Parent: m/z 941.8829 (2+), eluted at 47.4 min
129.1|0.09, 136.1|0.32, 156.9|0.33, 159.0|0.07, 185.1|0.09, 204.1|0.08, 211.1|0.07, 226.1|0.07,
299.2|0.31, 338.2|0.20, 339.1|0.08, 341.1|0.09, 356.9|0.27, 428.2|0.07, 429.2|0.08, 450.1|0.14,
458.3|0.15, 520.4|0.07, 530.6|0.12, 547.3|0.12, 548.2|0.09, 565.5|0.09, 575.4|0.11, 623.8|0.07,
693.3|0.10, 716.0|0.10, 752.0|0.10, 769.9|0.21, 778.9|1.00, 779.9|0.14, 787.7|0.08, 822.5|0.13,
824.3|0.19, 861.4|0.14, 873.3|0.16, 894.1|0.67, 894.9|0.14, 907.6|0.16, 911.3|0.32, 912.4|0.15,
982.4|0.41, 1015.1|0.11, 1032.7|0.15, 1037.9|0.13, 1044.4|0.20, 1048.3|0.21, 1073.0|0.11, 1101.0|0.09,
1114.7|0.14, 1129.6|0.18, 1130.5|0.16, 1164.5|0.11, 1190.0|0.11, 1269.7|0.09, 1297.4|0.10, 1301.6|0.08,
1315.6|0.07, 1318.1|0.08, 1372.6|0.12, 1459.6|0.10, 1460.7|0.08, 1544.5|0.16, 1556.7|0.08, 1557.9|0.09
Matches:
1. YYPSGDAFASGSDDATCR 99%
Modifications: none
Calculated mass: 1881.7476 Da
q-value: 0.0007
Source protein: Guanine nucleotide-binding protein subunit beta-5 (Gnb5, P62881)
Residues: 289-306
Protein's organism: Mus musculus
Neutral mass: 1881.751 Da
Annotation: a2 299.2, y4 450.1, y5-H2O 547.3, y11++ or y5 565.5, y16++ 778.9, y8 824.3, a8 873.3, y9 911.3, y9 isotope 912.4, y10 982.4, y11 1129.6, y11 isotope 1130.5, b13-NH3 1301.6, y13 1315.6, y14 1372.6, y15 1459.6, y15 isotope 1460.7, y16 1556.7, y16 isotope 1557.9

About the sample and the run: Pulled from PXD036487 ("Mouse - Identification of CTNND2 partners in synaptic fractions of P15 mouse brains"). Species of origin: Mus musculus. The sample: strain: Swiss; material: brain synaptic membrane fraction; time: postnatal day 15. Proteins were digested with trypsin. Instrument: Orbitrap Fusion (fragmentation by HCD). Fragments were measured at unit resolution, so match them within 0.5 m/z.